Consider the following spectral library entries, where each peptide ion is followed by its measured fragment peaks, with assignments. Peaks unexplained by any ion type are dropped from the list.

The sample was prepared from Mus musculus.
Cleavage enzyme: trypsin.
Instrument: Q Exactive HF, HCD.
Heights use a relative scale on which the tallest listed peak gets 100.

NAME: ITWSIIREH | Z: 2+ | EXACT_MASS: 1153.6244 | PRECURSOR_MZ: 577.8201
1. 102.055	20 = imm(E)
2. 110.072	48 = imm(H)
3. 156.077	18 = y1
4. 159.092	90 = imm(W)
5. 187.144	41 = a2
6. 215.139	28 = b2
7. 441.221	13 = y3
8. 462.241	39 = y7-NH3²⁺
9. 470.757	27 = y7²⁺
10. 521.284	16 = y8²⁺
11. 554.306	38 = y4
12. 667.390	33 = y5
13. 754.422	100 = y6
14. 940.503	75 = y7
15. 1041.552	18 = y8
Certainty: 0.99

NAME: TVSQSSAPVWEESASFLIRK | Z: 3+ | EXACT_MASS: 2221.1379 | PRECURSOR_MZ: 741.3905
1. 101.071	14 = imm(Q)
2. 102.055	4 = imm(E)
3. 120.081	12 = imm(F)
4. 129.103	13 = y1-H2O
5. 130.087	6 = y1-NH3
6. 141.102	6 = int. AP-CO
7. 147.113	13 = y1
8. 159.077	5 = int. SA
9. 159.092	10 = imm(W)
10. 169.098	4 = int. AP
11. 169.133	8 = int. PV-CO
12. 173.129	100 = a2
13. 197.129	6 = int. PV
14. 201.124	33 = b2
15. 216.098	22 = int. SQ
16. 288.157	5 = b3
17. 303.129	4 = int. SQS
18. 303.213	6 = y2
19. 529.382	3 = y4
20. 683.364	9 = y11²⁺
21. 763.488	8 = y6
22. 781.424	39 = y13²⁺
23. 816.937	10 = y14²⁺
24. 817.442	10 = y14²⁺ 13C
25. 834.528	4 = y7
26. 860.459	7 = y15²⁺
27. 895.460	4 = y16-NH3²⁺
28. 903.974	19 = y16²⁺
29. 904.477	24 = y16²⁺ 13C
30. 959.489	8 = y17-NH3²⁺
31. 1011.518	16 = y18²⁺
32. 1050.599	14 = y9
33. 1179.638	13 = y10
34. 1365.721	17 = y11
35. 1464.779	3 = y12
36. 1561.843	19 = y13
Certainty: 0.99

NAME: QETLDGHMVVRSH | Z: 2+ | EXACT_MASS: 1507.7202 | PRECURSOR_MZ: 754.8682
1. 110.071	14 = imm(H)
2. 156.077	10 = y1
3. 230.112	3 = a2
4. 240.096	5 = b2-H2O
5. 243.108	3 = y2
6. 258.106	7 = b2
7. 341.142	3 = b3-H2O
8. 342.129	3 = b3-NH3
9. 359.153	3 = b3
10. 399.210	12 = y3
11. 433.224	3 = y7²⁺
12. 454.230	3 = b4-H2O
13. 461.737	10 = y8²⁺
14. 498.281	14 = y4
15. 519.248	3 = y9²⁺
16. 569.250	7 = b5-H2O
17. 575.791	7 = y10²⁺
18. 597.350	13 = y5
19. 626.319	16 = y11²⁺
20. 668.813	5 = b12-NH3²⁺
21. 677.332	12 = b12²⁺
22. 728.388	21 = y6
23. 745.865	47 = precursor-H2O²⁺
24. 746.358	100 = precursor-NH3²⁺
25. 764.311	7 = b7-NH3
26. 865.450	10 = y7
27. 895.350	6 = b8-NH3
28. 922.469	25 = y8
29. 994.426	5 = b9-NH3
30. 1037.502	17 = y9
31. 1093.496	3 = b10-NH3
32. 1150.558	6 = y10
Certainty: 0.99